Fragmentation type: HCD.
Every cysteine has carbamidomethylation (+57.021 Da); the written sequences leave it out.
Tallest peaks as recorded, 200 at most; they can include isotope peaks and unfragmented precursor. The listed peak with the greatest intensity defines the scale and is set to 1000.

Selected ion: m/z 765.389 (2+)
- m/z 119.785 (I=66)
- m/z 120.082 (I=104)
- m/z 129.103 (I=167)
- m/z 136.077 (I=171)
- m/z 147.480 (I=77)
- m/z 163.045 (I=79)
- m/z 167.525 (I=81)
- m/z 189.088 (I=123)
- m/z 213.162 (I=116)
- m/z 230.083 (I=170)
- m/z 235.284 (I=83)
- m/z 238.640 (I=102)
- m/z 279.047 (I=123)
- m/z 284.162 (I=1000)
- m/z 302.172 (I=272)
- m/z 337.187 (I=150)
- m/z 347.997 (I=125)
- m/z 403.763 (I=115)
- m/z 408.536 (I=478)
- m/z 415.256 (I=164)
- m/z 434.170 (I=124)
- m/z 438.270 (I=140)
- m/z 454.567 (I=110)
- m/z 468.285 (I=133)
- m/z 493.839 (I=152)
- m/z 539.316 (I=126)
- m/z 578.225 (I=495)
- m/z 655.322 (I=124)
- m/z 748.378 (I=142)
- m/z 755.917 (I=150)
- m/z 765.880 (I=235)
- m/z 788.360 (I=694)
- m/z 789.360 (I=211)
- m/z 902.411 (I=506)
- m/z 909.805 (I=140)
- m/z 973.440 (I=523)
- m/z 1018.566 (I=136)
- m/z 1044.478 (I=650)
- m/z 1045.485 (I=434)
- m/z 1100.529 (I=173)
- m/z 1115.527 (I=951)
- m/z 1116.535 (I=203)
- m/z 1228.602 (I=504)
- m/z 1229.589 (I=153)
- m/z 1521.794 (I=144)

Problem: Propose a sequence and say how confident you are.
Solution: TSILAAANPISGHYD
Probability: 99%

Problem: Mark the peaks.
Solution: 136.077 [Y immonium]; 189.088 [b2]; 284.162 [b3-18]; 302.172 [b3]; 415.256 [b4]; 434.170 [y3]; 468.285 [b5-18]; 539.316 [b6-18]; 578.225 [y5]; 655.322 [internal PISGHY]; 788.360 [y7]; 789.360 [y7 isotope]; 902.411 [y8]; 973.440 [y9]; 1044.478 [y10]; 1045.485 [y10 isotope]; 1115.527 [y11]; 1116.535 [y11 isotope]; 1228.602 [y12]

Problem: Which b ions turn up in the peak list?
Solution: b2, b3 and b4.

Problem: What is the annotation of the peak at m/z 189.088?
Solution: Ion b2 is the peak at m/z 189.088: the first 2 residues (TS), charge 1+.

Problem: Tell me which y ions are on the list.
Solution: y3, y5, y7, y8, y9, y10, y11 and y12.

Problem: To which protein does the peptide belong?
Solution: DNA replication licensing factor MCM6 (MCM6, Q14566), residues 497 to 511.